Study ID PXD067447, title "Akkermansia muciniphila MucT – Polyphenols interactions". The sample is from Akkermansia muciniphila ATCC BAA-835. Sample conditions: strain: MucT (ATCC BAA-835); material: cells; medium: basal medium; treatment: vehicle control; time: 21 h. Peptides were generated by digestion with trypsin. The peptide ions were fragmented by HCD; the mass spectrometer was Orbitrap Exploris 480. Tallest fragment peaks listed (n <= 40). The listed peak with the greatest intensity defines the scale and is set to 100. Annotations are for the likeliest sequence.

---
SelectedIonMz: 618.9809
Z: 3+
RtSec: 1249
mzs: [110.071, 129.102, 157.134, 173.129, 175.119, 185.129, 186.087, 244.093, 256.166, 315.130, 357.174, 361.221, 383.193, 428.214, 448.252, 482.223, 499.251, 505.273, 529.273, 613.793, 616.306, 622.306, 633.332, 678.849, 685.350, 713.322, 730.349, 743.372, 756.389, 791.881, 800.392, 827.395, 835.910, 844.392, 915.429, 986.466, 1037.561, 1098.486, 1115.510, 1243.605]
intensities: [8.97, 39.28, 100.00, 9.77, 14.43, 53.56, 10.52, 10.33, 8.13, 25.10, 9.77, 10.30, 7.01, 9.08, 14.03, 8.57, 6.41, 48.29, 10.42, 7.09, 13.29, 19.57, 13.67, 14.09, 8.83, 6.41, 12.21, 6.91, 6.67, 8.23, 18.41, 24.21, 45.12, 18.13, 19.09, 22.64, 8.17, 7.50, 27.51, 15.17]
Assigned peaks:
  175.119 y1 +R
  361.221 y3 +SV
  448.252 y4 +S
  505.273 y5 +G
  633.332 y6 +Q
  730.349 y7 +N[Ammonia-loss]
  844.392 y8 +N
  915.429 y9 +A
  986.466 y10 +A
  1115.510 y11 +E
  1243.605 y12 +K
  622.306 y12++
  678.849 y13++ +I
  743.372 y14++ +E
  800.392 y15++ +N
  835.910 y16++ +A
  185.129 b2 +AL
  256.166 b3 +A
  499.251 b5 +NE
  616.306 y6-NH3
  713.322 y7-NH3
  1098.486 y11-NH3
  613.793 y12-NH3++
  791.881 y15-NH3++
  827.395 y16-NH3++
  482.223 b5-NH3
  157.134 a2
  186.087 int AN
  244.093 int NE
  315.130 int ANE
  428.214 int LANE
First choice: ALANEIKEAANN[Ammonia-loss]QGSSVR
Probability: 70%
Runners-up: n/a
Measured neutral mass: 1853.921 Da